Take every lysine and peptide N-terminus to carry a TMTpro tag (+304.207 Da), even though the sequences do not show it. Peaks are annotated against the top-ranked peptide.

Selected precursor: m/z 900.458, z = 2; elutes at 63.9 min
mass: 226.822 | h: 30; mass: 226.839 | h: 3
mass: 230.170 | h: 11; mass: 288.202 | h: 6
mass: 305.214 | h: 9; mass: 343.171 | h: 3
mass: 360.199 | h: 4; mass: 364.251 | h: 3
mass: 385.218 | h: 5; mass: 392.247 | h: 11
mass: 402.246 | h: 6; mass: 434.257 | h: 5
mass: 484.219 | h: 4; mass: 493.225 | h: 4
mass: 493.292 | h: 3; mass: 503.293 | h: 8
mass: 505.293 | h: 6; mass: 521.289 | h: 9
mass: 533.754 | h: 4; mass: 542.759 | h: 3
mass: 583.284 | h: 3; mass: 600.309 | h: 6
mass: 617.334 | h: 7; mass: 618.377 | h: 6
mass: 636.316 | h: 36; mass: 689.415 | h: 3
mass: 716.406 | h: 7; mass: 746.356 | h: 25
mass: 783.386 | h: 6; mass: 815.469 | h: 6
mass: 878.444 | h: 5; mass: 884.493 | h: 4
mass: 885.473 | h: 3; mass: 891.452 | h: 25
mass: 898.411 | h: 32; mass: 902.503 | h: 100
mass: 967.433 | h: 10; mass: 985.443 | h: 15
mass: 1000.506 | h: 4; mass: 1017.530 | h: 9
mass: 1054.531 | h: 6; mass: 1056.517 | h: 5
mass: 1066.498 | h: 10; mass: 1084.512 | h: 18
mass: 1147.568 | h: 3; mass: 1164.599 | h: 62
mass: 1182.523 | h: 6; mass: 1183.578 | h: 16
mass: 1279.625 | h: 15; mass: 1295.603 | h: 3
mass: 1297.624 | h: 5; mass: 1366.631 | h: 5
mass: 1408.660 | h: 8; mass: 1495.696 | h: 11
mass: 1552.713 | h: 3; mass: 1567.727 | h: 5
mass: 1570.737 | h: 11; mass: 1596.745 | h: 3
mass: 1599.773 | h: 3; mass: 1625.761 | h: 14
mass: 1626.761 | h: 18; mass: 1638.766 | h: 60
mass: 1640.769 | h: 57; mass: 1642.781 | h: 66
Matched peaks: 288.20 -> y2, 305.21 -> whole tag, 364.25 -> a1, 385.22 -> y3-NH3, 392.25 -> b1, 402.25 -> y3, 493.29 -> a2, 503.29 -> y4, 521.29 -> b2, 600.31 -> y5-NH3, 617.33 -> y5, 636.32 -> b3, 716.41 -> y6, 783.39 -> b4, 815.47 -> y7, 884.49 -> y8-H2O, 885.47 -> y8-NH3, 891.45 -> precursor-H2O++, 898.41 -> b5, 902.50 -> y8, 967.43 -> b6-H2O, 985.44 -> b6, 1000.51 -> y9-NH3, 1017.53 -> y9, 1056.52 -> a7, 1066.50 -> b7-H2O, 1084.51 -> b7, 1147.57 -> y10-NH3, 1164.60 -> y10, 1183.58 -> b8, 1279.63 -> y11, 1297.62 -> b9, 1408.66 -> y12, 1495.70 -> b11-NH3
Best hit: SEDFDSVVNTNLR
P(correct): 99%
Modified residues: only the fixed ones
Chemical formula: C70[13C]7H123N19[15N]2O28
Explained intensity: 56%
Bonds covered: 11 of 12
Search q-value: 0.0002
Observed mass: 1798.901 Da
Order not fixed by the main ion series: L12-R13
Probable co-eluting peptide: EAIASYDWAENAR [z=2] - 360.20 -> y3, 505.29 -> b2, 618.38 -> b3, 689.42 -> b4, 746.36 -> y6, 1054.53 -> b7, 1182.52 -> y10, 1295.60 -> y11, 1366.63 -> y12

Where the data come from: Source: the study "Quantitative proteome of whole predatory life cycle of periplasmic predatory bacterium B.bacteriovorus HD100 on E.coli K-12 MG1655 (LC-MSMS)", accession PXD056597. The sample was taken from Bdellovibrio bacteriovorus HD100. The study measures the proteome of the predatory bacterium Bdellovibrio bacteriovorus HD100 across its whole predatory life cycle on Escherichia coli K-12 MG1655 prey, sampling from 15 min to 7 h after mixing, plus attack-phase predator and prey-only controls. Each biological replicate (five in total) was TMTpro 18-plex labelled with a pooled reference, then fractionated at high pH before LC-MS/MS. Sample conditions: strain: HD100 and K-12 MG1655; material: cell pellet; genotype: wild type; medium: Ca/HEPES buffer. The digesting enzyme was trypsin. The mass spectrometer used for acquisition was Orbitrap Fusion Lumos.